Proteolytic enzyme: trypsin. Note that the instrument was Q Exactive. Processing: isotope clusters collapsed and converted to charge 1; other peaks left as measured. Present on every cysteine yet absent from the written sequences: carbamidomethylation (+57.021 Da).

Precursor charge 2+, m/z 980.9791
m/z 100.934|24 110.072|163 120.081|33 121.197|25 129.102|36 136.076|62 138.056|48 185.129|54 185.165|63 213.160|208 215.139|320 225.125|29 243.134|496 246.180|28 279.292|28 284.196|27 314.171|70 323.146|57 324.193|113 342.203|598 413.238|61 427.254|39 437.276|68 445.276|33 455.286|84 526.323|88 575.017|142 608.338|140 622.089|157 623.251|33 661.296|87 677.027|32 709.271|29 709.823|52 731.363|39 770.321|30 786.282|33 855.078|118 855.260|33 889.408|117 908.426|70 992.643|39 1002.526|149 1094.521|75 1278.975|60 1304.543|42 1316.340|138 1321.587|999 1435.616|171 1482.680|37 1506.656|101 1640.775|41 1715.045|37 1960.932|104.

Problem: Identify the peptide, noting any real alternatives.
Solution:
* EIVLANPDENEEYAQVK [99%]

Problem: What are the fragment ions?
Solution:
m/z 129.102: y_1-H2O
m/z 136.076: immonium Y
m/z 185.129: internal LA
m/z 185.165: internal IV-CO
m/z 213.160: internal IV
m/z 215.139: a_2
m/z 225.125: b_2-H2O
m/z 243.134: b_2
m/z 246.180: y_2
m/z 284.196: internal VLA
m/z 324.193: b_3-H2O
m/z 342.203: b_3
m/z 437.276: b_4-H2O
m/z 445.276: y_4
m/z 455.286: b_4
m/z 526.323: b_5
m/z 608.338: y_5
m/z 661.296: y_11²⁺
m/z 1321.587: y_11
m/z 1435.616: y_12
m/z 1506.656: y_13
m/z 1960.932: parent

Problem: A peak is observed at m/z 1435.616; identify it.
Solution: m/z 1435.616 is identified as y_12, representing the last 12 residues (NPDENEEYAQVK), charge 1+.

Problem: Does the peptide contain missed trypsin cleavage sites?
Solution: No missed sites.

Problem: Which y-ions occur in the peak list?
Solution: y2, y4, y5, y11, y12 and y13.